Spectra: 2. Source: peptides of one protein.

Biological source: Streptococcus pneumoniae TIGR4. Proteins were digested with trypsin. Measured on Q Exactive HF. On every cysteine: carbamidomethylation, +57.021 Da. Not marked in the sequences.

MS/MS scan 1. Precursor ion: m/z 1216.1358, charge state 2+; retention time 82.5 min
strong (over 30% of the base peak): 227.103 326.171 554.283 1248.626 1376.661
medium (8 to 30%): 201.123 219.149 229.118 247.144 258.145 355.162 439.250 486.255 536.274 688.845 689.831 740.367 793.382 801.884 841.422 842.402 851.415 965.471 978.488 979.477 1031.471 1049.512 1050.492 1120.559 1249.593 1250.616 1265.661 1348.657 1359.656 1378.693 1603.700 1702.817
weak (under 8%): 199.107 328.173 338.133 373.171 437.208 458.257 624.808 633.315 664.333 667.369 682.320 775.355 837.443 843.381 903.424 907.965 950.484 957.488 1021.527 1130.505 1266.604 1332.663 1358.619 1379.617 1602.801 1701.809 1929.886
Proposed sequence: VFVGAEHTHAAQQPEVLDISGLI [almost certain]
Peak assignments: 199.11 (int. PE-28) | 201.12 (int. IS) | 219.15 (a2) | 227.10 (int. PE) | 229.12 (int. EV) | 247.14 (b2) | 258.15 (int. ISG) | 326.17 (int. PEV) | 355.16 (int. QPE) | 373.17 (int. DISG) | 439.25 (int. PEVL) | 554.28 (int. PEVLD) | 624.81 (b12^2) | 667.37 (int. PEVLDI) | 688.85 (b13^2) | 740.37 (b7) | 793.38 (b15-17^2) | 801.88 (b15^2) | 837.44 (y16-18^2) | 841.42 (b8) | 842.40 (b16-18^2) | 851.42 (b16^2) | 907.97 (b17^2) | 950.48 (a9) | 965.47 (b18^2) | 978.49 (b9) | 1049.51 (b10) | 1120.56 (b11) | 1248.63 (b12) | 1359.66 (b13-17) | 1376.66 (b13) | 1701.81 (b16) | 1702.82 (b16 M+1)

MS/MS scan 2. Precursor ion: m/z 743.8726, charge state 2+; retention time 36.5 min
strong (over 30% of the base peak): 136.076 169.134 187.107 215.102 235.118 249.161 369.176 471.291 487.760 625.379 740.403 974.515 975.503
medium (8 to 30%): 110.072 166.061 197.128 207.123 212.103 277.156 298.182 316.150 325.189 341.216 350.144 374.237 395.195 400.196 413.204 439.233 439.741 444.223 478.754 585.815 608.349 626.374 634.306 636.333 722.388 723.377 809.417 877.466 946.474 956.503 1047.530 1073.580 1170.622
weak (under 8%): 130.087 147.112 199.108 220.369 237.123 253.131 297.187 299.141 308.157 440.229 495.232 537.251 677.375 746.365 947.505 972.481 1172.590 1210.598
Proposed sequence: IYYTHSNHPGGLK [almost certain]
Peak assignments: 110.07 (imm H) | 130.09 (y1-17) | 136.08 (imm Y) | 147.11 (y1) | 249.16 (a2) | 277.16 (b2) | 374.24 (y4) | 471.29 (y5) | 608.35 (y6) | 722.39 (y7) | 809.42 (y8) | 946.47 (y9) | 1047.53 (y10) | 1210.60 (y11)

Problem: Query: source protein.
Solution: Large ribosomal subunit protein uL13 (rplM, A0A0H2UNF0).

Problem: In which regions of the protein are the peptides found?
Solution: IYYTHSNHPGGLK (75-87), VFVGAEHTHAAQQPEVLDISGLI (126-148).

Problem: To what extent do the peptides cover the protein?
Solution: The covered part amounts to 36 of 148 residues (24%).